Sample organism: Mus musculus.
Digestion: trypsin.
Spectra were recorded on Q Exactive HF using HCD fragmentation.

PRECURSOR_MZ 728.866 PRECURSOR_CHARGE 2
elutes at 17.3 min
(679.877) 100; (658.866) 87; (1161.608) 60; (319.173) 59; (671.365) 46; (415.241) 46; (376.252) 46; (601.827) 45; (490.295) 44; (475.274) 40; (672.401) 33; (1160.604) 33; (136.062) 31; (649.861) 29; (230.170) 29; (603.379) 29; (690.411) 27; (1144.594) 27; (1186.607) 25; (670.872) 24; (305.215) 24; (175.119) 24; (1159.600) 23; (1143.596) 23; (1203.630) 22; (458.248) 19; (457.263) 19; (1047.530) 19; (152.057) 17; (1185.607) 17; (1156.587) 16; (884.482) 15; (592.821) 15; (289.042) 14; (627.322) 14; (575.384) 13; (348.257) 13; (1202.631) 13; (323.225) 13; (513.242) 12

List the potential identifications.
1. (+304.21)-ANLS(+79.97)PDRGSR, 99%

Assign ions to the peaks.
175.12  y1
305.22  tag ion
319.17  y3
348.26  a1
376.25  b1
457.26  y4-H2O
458.25  y4-NH3
475.27  y4
490.30  b2
513.24  internal-PDRGS
575.38  a3
592.82  b9-H3PO4^2+
603.38  b3
672.40  b4-H3PO4
679.88  p-H3PO4^2+
884.48  b6-H3PO4

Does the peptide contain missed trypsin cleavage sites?
Missed sites: 1, after R7.

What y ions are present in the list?
y1, y3 and y4.

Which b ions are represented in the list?
b1, b2 and b3.